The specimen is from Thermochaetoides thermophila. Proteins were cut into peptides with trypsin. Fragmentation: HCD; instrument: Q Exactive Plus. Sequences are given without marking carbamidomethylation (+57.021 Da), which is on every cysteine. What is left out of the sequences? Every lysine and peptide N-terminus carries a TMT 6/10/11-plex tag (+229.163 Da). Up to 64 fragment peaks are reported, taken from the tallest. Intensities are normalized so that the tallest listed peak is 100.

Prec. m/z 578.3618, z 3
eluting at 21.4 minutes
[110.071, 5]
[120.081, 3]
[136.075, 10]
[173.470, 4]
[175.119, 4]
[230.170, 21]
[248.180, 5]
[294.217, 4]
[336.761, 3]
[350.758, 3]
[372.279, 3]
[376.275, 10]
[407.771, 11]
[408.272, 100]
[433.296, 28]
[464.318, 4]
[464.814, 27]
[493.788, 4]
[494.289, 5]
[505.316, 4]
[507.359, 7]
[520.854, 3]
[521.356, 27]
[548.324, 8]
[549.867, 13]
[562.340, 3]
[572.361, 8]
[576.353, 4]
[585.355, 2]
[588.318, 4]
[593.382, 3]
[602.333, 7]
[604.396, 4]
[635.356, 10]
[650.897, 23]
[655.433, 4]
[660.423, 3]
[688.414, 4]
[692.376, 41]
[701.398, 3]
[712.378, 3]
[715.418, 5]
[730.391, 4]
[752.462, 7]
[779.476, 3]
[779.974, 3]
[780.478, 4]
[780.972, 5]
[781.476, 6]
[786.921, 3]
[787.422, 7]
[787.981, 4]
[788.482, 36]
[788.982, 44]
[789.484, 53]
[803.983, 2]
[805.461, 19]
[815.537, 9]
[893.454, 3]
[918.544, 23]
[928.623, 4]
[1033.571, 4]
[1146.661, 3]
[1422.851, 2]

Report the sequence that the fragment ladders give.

Precursor neutral mass is 1732.064 Da (m/z 578.3618, charge state 3+).

y ladder, starting at 19.018 for water plus a proton, read from the C-terminus:
y1 376.275: +357.257 = K(+229.16)
y2 433.296: +57.021 = G
y3 548.324: +115.028 = D
y4 635.356: +87.032 = S
y5 692.376: +57.020 = G
y6 805.461: +113.085 = L/I
y7 918.544: +113.083 = L/I
y8 1033.571: +115.027 = D
y9 1146.661: +113.090 = L/I
End of the y ladder to MH+: 586.41 = K(+229.16) with the terminal +229.16

From the N-terminus, the b series, with one proton (1.007) as its origin:
b? 815.537: +814.530 = an unresolved gap
b? 928.623: +113.086 = L/I

The peptide assignment is KLDILGSDGK, for which the calculated mass is 1732.070 Da. These steps cannot tell L from I.

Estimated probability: 0.99
Matched peaks: 230.17 -> cleaved tag | 294.22 -> b1++ | 350.76 -> b2++ | 376.28 -> y1 | 408.27 -> b3++ | 433.30 -> y2 | 464.81 -> b4++ | 521.36 -> b5++ | 548.32 -> y3 | 549.87 -> b6++ | 572.36 -> precursor-H2O+++ | 593.38 -> b7++ | 635.36 -> y4 | 650.90 -> b8++ | 692.38 -> y5 | 805.46 -> y6 | 815.54 -> b3 | 918.54 -> y7 | 928.62 -> b4 | 1033.57 -> y8 | 1146.66 -> y9